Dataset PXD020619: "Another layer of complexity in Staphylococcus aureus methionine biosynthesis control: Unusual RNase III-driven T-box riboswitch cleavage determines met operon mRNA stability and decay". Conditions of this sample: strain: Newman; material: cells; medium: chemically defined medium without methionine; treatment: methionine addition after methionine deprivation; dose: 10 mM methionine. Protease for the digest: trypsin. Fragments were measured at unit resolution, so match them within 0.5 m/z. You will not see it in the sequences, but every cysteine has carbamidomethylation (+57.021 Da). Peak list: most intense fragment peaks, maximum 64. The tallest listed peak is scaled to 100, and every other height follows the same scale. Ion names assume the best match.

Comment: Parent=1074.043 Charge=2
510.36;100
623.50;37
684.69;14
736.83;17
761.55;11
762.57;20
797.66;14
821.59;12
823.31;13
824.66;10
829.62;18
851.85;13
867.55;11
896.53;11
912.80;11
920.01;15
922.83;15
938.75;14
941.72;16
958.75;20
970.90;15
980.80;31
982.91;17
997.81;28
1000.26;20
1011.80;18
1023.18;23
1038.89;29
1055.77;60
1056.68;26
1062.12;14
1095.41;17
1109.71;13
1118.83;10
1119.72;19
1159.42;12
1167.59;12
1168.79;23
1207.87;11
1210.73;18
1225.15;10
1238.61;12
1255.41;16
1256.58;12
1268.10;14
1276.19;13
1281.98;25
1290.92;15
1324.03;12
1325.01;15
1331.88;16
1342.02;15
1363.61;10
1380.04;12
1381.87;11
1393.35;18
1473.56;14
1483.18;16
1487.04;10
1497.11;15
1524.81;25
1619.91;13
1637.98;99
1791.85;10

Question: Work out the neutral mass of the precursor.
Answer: Result 2146.071 Da; calc: (m/z − 1.00728) × 2.

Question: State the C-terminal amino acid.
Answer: Arginine (R)

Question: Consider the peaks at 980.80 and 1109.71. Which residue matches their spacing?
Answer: The step is 128.91; glutamate (E) has residue mass 129.04 and matches it.

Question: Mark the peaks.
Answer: 510.36 y4; 623.50 y5; 736.83 y6; 824.66 b7; 851.85 y7; 980.80 y8; 1109.71 y9; 1167.59 b10; 1210.73 y10; 1324.03 y11; 1487.04 y12; 1524.81 b13; 1619.91 b14-H2O; 1637.98 b14

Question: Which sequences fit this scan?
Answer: DVADIFYLTEEDLLPLDR[+10.0083]
Confidence in the match: very high, 99%
Also possible: none

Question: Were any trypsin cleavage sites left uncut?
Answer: None.

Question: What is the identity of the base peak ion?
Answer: The peak at m/z 510.36 belongs to y4, i.e. the last 4 residues (PLDR), charge 1+.